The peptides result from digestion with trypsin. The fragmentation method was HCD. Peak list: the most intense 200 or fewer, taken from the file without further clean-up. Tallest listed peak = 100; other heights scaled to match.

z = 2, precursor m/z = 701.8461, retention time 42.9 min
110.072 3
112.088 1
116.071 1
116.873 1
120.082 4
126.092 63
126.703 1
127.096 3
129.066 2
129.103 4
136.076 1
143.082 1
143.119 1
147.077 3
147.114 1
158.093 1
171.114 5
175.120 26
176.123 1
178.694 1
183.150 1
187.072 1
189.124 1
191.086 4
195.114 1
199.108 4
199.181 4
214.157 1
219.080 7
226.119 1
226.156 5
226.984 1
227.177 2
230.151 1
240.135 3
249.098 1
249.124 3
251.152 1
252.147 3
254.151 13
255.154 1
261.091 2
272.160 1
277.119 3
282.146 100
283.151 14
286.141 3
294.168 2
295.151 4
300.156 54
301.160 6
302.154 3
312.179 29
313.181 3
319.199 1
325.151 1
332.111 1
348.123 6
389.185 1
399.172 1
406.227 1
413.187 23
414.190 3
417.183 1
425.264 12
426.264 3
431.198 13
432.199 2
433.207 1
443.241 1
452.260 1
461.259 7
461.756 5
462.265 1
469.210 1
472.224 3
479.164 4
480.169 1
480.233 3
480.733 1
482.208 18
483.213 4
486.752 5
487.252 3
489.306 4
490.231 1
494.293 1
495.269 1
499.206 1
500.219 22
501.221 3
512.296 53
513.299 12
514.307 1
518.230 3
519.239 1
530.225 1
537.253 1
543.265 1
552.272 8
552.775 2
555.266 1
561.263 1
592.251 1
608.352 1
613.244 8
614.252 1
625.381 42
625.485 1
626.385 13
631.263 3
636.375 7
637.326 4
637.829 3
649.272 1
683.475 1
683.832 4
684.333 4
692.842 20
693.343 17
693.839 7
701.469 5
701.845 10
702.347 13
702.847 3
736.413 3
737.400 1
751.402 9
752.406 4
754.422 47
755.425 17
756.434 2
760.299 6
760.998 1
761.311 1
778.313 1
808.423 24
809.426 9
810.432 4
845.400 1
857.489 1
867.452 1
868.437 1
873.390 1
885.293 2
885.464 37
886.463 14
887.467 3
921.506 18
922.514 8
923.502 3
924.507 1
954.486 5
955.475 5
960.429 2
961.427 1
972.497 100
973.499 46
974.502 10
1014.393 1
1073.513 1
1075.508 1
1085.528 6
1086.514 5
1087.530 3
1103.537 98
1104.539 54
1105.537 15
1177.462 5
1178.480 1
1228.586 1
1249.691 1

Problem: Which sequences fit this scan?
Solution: (+42.01)-EKMSMEISIHR
Est. probability: 98%
Lower-ranked matches: none found

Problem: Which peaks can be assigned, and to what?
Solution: imm. H (110.072), imm. R-NH3 (112.088), y1-NH3 (158.093), y1 (175.120), y1 13C (176.123), internal MS-CO (191.086), internal MS (219.080), internal IH (251.152), internal ME (261.091), a2 (272.160), b2-H2O (282.146), b2-H2O 13C (283.151), y2-H2O (294.168), y2-NH3 (295.151), b2 (300.156), b2 13C (301.160), y2 (312.179), y2 13C (313.181), internal SME (348.123), b3-H2O (413.187), b3-H2O 13C (414.190), y3 (425.264), y3 13C (426.264), b3 (431.198), b3 13C (432.199), internal MSME (479.164), internal MSME 13C (480.169), y8++ (486.752), y8++ 13C (487.252), a4 (490.231), y4-NH3 (495.269), b4-H2O (500.219), b4-H2O 13C (501.221), y4 (512.296), y4 13C (513.299), y4 13C2 (514.307), b4 (518.230), b4 13C (519.239), b9-H2O++ (537.253), y9-H2O++ (543.265), y9++ (552.272), y9++ 13C (552.775), y5-NH3 (608.352), y5 (625.381), y5 13C (626.385), b5-H2O (631.263), b5 (649.272), p-H2O++ (692.842), p-H2O++ 13C (693.343), p-H2O++ 13C2 (693.839), p++ (701.845), p++ 13C (702.347), p++ 13C2 (702.847), y6-H2O (736.413), y6-NH3 (737.400), y6 (754.422), y6 13C (755.425), y6 13C2 (756.434), b6-H2O (760.299), b6 (778.313), y7-H2O (867.452), y7-NH3 (868.437), b7-H2O (873.390), y7 (885.464), y7 13C (886.463), y7 13C2 (887.467), y8-H2O (954.486), y8-NH3 (955.475), b8-H2O (960.429), b8-H2O 13C (961.427), y8 (972.497), y8 13C (973.499), y8 13C2 (974.502), b9-H2O (1073.513), y9-H2O (1085.528), y9-NH3 (1086.514), y9 (1103.537), y9 13C (1104.539), y9 13C2 (1105.537)

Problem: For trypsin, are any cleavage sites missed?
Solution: Yes, 1: after K2.

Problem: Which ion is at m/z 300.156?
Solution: What appears at m/z 300.156 is b2, namely the first 2 residues (EK), charge 1+.

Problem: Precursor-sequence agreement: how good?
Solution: A theoretical m/z of 701.8445 puts the error at +2.3 ppm.